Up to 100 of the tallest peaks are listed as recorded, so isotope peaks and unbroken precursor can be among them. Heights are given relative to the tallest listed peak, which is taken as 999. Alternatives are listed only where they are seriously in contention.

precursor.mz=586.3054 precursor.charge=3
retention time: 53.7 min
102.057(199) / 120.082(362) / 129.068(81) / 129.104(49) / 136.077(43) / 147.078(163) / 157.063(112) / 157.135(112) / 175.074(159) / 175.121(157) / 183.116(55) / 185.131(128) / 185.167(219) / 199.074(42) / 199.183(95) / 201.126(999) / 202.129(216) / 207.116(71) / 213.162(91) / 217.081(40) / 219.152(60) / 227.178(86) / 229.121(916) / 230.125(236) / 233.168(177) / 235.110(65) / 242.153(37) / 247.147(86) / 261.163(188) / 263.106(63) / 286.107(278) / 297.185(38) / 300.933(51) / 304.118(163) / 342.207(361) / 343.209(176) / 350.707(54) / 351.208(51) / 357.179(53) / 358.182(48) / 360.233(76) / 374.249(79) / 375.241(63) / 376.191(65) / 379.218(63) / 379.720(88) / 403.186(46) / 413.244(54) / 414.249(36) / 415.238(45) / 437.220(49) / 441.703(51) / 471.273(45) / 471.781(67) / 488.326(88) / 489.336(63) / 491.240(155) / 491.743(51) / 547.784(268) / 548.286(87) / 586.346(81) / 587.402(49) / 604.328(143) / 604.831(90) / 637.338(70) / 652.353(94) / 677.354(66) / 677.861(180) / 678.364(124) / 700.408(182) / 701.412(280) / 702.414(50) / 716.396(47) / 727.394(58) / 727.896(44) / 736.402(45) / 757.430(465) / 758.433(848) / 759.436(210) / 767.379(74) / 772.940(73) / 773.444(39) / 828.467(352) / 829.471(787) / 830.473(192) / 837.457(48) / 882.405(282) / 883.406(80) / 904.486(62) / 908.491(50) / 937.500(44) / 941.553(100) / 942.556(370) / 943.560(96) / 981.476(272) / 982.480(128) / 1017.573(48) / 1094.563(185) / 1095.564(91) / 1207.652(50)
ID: SSEVFLLVDDSKFDR
Chance of being right: 0.99
Next best: nothing close
Modified residues: none; Formula: C78H121N19O27; Error: +15.0 ppm; Intensity explained: 30%; Protein match: DeoR/GlpR family DNA-binding transcription regulator (RAK27_07135, A0AAW9JP69); Position in protein: 197-211; Precursor neutral mass: 1755.894 Da
Peak annotations: 102.057 [imm E], 120.082 [imm F], 147.078 [a2], 157.063 [b2-18], 175.074 [b2], 175.121 [y1], 286.107 [b3-18], 304.118 [b3], 358.182 [int(EVF-18)], 360.233 [int(VFL)], 374.249 [int(FLL)], 376.191 [int(EVF)], 403.186 [b4], 437.220 [y3], 441.703 [y7(2+)], 491.240 [y8(2+)], 491.743 [y8(2+) 13C], 547.784 [y9(2+)], 548.286 [y9(2+) 13C], 604.328 [y10(2+)], 604.831 [y10(2+) 13C], 652.353 [y5], 677.861 [y11(2+)], 678.364 [y11(2+) 13C], 727.394 [y12(2+)], 727.896 [y12(2+) 13C], 767.379 [y6], 882.405 [y7], 883.406 [y7 13C], 981.476 [y8], 982.480 [y8 13C], 1094.563 [y9], 1095.564 [y9 13C], 1207.652 [y10]

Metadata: Enzyme used for proteolysis: trypsin. Instrument: Q Exactive HF-X, HCD.